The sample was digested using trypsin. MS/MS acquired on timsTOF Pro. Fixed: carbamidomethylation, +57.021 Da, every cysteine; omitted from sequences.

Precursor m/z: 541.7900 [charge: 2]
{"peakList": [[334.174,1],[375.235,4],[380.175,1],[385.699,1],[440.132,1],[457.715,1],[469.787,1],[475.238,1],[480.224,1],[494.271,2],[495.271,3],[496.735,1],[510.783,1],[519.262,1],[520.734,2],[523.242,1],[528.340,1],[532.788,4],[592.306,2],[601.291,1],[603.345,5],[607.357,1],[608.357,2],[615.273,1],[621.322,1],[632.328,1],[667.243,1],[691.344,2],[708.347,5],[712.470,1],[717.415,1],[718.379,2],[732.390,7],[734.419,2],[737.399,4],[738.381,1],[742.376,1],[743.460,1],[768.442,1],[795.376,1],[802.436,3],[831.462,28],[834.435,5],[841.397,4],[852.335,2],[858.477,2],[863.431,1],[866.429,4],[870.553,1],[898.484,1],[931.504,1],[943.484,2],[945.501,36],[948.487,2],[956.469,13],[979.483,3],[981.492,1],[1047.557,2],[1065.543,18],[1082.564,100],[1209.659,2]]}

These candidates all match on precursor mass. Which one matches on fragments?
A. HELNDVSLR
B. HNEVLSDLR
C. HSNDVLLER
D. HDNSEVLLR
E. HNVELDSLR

E

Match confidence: 90%
Explained peaks:
- 1082.564: precursor
- 945.501: y8
- 831.462: y7
- 732.390: y6
- 603.345: y5
- 375.235: y3
- 532.788: precursor-H2O 2+
- 795.376: b7
- 480.224: b4